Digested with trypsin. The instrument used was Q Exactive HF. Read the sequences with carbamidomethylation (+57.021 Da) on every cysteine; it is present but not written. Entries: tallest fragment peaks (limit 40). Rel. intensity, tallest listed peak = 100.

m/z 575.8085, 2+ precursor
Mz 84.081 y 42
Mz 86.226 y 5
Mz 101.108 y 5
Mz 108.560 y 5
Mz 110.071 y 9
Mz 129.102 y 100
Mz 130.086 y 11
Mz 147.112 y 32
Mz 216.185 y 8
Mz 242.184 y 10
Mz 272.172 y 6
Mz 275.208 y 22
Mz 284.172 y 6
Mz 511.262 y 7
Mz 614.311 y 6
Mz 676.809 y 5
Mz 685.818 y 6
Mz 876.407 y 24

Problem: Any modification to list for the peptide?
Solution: No modification to report.

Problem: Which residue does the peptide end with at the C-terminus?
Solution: K, that is, lysine.

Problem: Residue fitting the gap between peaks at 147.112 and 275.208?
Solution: The interval measures 128.096 and matches lysine (K), residue mass 128.095.

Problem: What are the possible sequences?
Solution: KLQEDFDKK (99%)

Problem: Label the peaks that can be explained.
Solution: 84.081: imm(K-NH3); 101.108: a1; 129.102: y1-H2O; 130.086: y1-NH3; 147.112: y1; 242.184: b2; 275.208: y2; 614.311: b5; 876.407: b7

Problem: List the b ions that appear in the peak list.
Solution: b2, b5 and b7.